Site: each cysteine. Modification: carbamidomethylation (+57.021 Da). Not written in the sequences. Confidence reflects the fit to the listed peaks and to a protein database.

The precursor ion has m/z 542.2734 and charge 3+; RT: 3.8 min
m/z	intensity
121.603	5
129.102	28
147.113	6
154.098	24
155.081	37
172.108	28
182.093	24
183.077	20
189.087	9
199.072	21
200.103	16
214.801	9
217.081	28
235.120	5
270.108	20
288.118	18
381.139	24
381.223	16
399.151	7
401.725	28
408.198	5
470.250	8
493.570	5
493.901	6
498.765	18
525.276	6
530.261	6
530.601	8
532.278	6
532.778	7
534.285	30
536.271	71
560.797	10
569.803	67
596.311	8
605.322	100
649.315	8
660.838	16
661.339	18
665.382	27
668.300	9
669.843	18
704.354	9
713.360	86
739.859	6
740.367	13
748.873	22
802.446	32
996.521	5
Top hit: QASEAAAGHHQRPHK
P(correct): 99%
Formula: C67H105N27O21
Calculated mass: 1623.7978 Da
Precursor mass error: +0.3 ppm
Explained intensity: 83%
Cleavages seen: 12 of 14
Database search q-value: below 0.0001
Neutral mass: 1623.798 Da
Peak identities:
121.603	5	none
129.102	28	y1-H2O
147.113	6	y1
154.098	24	none
155.081	37	none
172.108	28	a2
182.093	24	b2-H2O
183.077	20	b2-NH3
189.087	9	int SE-CO
199.072	21	int SE-H2O
200.103	16	b2
214.801	9	none
217.081	28	int SE
235.120	5	int PH
270.108	20	b3-NH3
288.118	18	int ASE
381.139	24	none
381.223	16	y3
399.151	7	b4-NH3
401.725	28	y6(2+)
408.198	5	none
470.250	8	y7(2+)
493.570	5	none
493.901	6	none
498.765	18	y8(2+)
525.276	6	none
530.261	6	none
530.601	8	none
532.278	6	none
532.778	7	none
534.285	30	y9(2+)
536.271	71	precursor-H2O(3+)
560.797	10	none
569.803	67	y10(2+)
596.311	8	none
605.322	100	y11(2+)
649.315	8	none
660.838	16	y12-H2O(2+)
661.339	18	y12-NH3(2+)
665.382	27	y5
668.300	9	b8-H2O
669.843	18	y12(2+)
704.354	9	y13-H2O(2+)
713.360	86	y13(2+)
739.859	6	b14(2+)
740.367	13	y14-NH3(2+)
748.873	22	y14(2+)
802.446	32	y6
996.521	5	y8

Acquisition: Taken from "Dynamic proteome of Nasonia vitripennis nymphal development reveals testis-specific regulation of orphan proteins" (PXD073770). The sample under study is from Nasonia vitripennis. The proteins were cleaved with trypsin. The instrument used was Q Exactive HF.